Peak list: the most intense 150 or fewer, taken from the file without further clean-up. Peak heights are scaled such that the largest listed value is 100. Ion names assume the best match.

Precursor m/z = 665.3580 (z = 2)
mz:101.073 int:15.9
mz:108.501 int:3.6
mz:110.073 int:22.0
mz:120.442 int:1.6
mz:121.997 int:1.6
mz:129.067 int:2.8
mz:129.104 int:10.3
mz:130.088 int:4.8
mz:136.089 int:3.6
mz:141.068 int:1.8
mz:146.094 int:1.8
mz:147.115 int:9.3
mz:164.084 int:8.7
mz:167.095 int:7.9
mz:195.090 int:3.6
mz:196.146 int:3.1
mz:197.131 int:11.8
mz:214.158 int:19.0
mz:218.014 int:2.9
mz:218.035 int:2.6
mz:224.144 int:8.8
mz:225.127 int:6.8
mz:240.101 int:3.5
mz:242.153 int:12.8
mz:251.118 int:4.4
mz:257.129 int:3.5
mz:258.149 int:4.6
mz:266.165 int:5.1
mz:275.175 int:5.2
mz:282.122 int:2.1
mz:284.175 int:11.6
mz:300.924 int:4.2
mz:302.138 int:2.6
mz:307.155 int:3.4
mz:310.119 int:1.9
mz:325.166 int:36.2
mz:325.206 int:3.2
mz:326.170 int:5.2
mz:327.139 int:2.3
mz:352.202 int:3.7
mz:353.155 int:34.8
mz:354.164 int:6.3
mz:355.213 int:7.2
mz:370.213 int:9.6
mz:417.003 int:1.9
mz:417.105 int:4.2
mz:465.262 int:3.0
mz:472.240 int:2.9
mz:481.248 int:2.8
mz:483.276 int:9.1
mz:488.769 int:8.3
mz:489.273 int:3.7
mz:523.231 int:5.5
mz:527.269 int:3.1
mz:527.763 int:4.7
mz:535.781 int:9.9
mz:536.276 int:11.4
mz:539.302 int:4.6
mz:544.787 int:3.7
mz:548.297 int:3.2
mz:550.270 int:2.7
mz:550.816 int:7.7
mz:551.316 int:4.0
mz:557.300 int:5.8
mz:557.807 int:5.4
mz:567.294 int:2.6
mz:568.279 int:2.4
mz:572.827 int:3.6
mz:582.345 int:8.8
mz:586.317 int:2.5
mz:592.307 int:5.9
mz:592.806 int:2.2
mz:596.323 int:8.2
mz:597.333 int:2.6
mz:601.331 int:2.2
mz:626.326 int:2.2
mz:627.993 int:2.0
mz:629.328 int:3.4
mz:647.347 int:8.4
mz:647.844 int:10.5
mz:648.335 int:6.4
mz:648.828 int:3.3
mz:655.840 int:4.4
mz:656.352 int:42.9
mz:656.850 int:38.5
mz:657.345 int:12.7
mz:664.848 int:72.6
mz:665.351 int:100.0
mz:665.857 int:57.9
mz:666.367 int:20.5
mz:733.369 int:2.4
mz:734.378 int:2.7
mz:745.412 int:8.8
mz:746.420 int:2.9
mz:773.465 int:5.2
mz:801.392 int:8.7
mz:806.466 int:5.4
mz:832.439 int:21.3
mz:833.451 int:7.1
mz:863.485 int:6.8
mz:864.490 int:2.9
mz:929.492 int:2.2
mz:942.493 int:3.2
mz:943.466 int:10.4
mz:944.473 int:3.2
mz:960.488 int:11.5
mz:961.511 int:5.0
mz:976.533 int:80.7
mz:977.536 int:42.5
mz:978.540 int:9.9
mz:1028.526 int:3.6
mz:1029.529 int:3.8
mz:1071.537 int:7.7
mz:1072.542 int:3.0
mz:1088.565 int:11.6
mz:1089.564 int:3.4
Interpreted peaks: p-18(2+) = 656.352, p-18(2+) isotope = 656.850, Imm-H = 110.073, y7 = 832.439, a2 = 214.158, a1 = 101.073, b2 = 242.153, y9 = 1088.565, y2 = 284.175, y8 = 960.488, y9-17(2+) = 536.276, y8-17 = 943.466, y1-18 = 129.104, y9-18(2+) = 535.781, b3 = 370.213, y1 = 147.115, y4 = 483.276, y5 = 582.345, b2-18 = 224.144, y6 = 745.412, y9-17 = 1071.537, y3 = 355.213, b2-17 = 225.127, b10(2+) = 592.307, y2-18 = 266.165, y1-17 = 130.088, b9-17 = 1029.529, b3-18 = 352.202, y9(2+) = 544.787, b9-18 = 1028.526, int QQ = 257.129, y9 isotope = 1089.564, y8-18 = 942.493, y8-17 isotope = 944.473, y4-18 = 465.262, y9-17 isotope = 1072.542, y8-17(2+) = 472.240, y6 isotope = 746.420, b4-17 = 481.248, b5-18 = 567.294, b5-17 = 568.279, y10(2+) = 601.331, b10(2+) isotope = 592.806
Leading candidate: QLQQSYVQAHK (firm)
Modifications: none; Calculated mass: 1328.6837 Da; Error: +13.3 ppm; Share of listed intensity explained: 35%; Cleavages seen: 10 of 10; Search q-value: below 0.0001; Measured neutral mass: 1328.701 Da; Stretches of unproven order: none

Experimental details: Sample details: material: bacterial cells; medium: meat simulation medium; time: exponential growth phase. Digestion: trypsin. Instrument: Q Exactive HF-X (fragmentation by HCD).